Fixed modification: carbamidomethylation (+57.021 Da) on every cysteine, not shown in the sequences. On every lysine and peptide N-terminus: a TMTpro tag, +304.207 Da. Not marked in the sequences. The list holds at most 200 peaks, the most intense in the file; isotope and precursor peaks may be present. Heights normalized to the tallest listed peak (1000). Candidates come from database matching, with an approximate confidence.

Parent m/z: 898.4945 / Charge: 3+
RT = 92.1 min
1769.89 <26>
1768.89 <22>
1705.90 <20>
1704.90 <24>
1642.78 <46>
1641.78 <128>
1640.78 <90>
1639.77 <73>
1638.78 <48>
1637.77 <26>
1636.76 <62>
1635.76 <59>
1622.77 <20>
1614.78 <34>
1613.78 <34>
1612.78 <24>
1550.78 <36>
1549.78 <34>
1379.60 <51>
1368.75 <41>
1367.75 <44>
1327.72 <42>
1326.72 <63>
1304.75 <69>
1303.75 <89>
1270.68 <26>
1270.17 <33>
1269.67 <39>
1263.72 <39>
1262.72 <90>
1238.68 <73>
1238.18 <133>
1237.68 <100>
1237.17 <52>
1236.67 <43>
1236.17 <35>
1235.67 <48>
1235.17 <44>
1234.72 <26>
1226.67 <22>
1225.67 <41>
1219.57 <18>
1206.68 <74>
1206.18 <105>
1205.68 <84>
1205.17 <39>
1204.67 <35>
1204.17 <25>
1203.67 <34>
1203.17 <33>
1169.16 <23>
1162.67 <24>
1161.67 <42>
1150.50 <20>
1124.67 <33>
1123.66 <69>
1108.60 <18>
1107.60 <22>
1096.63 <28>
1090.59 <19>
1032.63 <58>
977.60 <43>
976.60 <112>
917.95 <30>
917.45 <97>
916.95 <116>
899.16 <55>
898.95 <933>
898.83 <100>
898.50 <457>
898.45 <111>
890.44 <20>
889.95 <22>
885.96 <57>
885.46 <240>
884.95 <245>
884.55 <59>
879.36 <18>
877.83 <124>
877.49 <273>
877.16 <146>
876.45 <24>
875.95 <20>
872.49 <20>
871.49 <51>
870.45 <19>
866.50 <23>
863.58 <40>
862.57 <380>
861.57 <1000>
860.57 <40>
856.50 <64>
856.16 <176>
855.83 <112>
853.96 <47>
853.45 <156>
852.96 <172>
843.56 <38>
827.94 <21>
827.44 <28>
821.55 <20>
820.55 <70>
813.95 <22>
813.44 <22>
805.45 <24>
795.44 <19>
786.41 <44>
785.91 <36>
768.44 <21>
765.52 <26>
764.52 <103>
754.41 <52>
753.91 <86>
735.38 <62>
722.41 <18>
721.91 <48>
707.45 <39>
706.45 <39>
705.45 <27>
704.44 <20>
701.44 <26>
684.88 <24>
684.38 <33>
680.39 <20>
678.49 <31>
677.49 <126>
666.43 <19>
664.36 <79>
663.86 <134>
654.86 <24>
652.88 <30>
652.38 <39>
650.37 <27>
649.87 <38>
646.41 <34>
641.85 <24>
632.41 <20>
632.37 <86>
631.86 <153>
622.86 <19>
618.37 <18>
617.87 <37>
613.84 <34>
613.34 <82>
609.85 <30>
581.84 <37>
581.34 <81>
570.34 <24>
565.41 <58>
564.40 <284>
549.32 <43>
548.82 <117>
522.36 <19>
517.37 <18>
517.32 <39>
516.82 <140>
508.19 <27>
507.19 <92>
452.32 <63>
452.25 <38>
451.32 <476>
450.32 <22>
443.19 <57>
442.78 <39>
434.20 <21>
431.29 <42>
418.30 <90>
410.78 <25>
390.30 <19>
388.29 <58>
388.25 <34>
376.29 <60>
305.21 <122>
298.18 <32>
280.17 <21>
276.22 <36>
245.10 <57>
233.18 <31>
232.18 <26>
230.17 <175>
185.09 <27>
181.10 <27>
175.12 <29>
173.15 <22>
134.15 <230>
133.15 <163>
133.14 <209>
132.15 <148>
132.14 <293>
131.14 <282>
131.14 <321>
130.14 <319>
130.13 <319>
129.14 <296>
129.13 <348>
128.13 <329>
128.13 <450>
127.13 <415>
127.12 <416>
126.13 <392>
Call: M(ox)KPDETPM(ox)FDPSLLK 0.99
Mass error: -0.8 ppm | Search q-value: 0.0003 | Taxon: Homo sapiens | Measured neutral mass: 2692.462 Da
Peak annotations: y1 +K at 451.32 | y2 +L at 564.40 | y3 +L at 677.49 | y4 +S at 764.52 | y5 +P at 861.57 | y5^2 at 431.29 | y6 +D at 976.60 | y7 +F at 1123.66 | y9 +PM(ox) at 1367.75 | y9^2 at 684.38 | b1 +M(ox) at 452.25 | b2 +K at 884.55 | b2^2 at 442.78 | b4 +PD at 1096.63 | b4^2 at 548.82 | b5 +E at 1225.67 | b5^2 at 613.34 | b6 +T at 1326.72 | b6^2 at 663.86 | b8^2 +PM(ox) at 785.91 | b10^2 +FD at 916.95 | y5-H2O at 843.56 | y9-CH4SO at 1303.75 | y9-CH4SO^2 at 652.38 | b2-CH4SO at 820.55 | b4-CH4SO at 1032.63 | b5-CH4SO at 1161.67 | b6-CH4SO at 1262.72 | b6-H2O^2 at 654.86 | b10-CH4SO at 1768.89 | parent-CH4SO^3 at 877.16 | internal PS at 185.09 | internal PM(ox) at 245.10 | internal PSL-H2O at 280.17 | internal PSL at 298.18 | internal PM(ox)FD at 507.19 | cleaved tag at 305.21 | reporter at 126.13 | reporter at 127.12 | reporter at 127.13 | reporter at 128.13 | reporter at 128.13 | reporter at 129.13 | reporter at 129.14 | reporter at 130.13 | reporter at 130.14 | reporter at 131.14 | reporter at 131.14 | reporter at 132.14 | reporter at 132.15 | reporter at 133.14 | reporter at 133.15 | reporter at 134.15 | y1 isotope at 452.32 | internal PM(ox)FD isotope at 508.19 | b4^2 isotope at 549.32 | y2 isotope at 565.41 | b5^2 isotope at 613.84 | y9-CH4SO^2 isotope at 652.88 | b6^2 isotope at 664.36 | y3 isotope at 678.49 | y9^2 isotope at 684.88 | y4 isotope at 765.52 | b8^2 isotope at 786.41 | b2-CH4SO isotope at 821.55 | y5 isotope at 862.57 | y5 2nd isotope at 863.58 | parent-CH4SO^3 isotope at 877.49 | parent-CH4SO^3 2nd isotope at 877.83 | b10^2 isotope at 917.45 | b10^2 2nd isotope at 917.95 | y6 isotope at 977.60 | y7 isotope at 1124.67 | b5-CH4SO isotope at 1162.67 | b5 isotope at 1226.67 | b6-CH4SO isotope at 1263.72 | y9-CH4SO isotope at 1304.75 | b6 isotope at 1327.72 | y9 isotope at 1368.75 | b10-CH4SO isotope at 1769.89

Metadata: The sample originates from Homo sapiens. The sample: strain: GSC456; material: glioblastoma stem cells; health: glioblastoma; fraction: 04. Proteins were digested with trypsin. Mass spectrometer: Orbitrap Fusion Lumos. Fragmentation method: HCD.